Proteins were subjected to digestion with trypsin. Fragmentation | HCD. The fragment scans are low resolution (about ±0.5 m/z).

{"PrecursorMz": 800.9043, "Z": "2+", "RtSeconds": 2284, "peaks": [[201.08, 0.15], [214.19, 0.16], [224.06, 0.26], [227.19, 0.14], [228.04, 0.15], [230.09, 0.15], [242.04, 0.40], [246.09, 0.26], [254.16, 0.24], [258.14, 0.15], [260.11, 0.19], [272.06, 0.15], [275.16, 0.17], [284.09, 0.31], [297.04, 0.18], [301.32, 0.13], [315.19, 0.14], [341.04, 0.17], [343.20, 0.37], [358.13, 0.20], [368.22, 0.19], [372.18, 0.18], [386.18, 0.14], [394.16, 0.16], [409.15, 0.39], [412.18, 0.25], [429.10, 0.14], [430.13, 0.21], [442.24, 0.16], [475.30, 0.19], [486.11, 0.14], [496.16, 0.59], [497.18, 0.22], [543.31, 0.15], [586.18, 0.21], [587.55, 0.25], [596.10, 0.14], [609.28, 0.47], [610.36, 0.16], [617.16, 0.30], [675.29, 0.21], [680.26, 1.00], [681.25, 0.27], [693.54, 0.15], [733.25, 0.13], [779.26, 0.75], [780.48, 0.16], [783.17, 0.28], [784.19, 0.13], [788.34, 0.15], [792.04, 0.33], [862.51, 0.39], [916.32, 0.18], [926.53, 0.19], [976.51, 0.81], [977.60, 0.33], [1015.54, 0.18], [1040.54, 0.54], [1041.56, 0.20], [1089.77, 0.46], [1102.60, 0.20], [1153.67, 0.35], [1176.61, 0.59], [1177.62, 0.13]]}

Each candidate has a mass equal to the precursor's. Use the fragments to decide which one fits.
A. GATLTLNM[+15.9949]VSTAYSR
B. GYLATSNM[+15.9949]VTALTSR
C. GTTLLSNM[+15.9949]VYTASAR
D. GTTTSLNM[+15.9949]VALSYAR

The answer is D. How many b and y ions match? 5 for A, 0 for B, 3 for C and 11 for D.

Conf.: 99%
Fragment assignments: 228.04 y2-H2O+ | 242.04 b3-H2O+ | 246.09 y2+ | 260.11 b3+ | 343.20 b4-H2O+ | 409.15 y3+ | 430.13 b5-H2O+ | 496.16 y4+ | 497.18 y4+ 13C | 543.31 b6-H2O+ | 609.28 y5+ | 610.36 y5+ 13C | 675.29 b7+ | 680.26 y6+ | 681.25 y6+ 13C | 779.26 y7+ | 792.04 parent-H2O++ | 926.53 y8+ | 1040.54 y9+ | 1041.56 y9+ 13C | 1153.67 y10+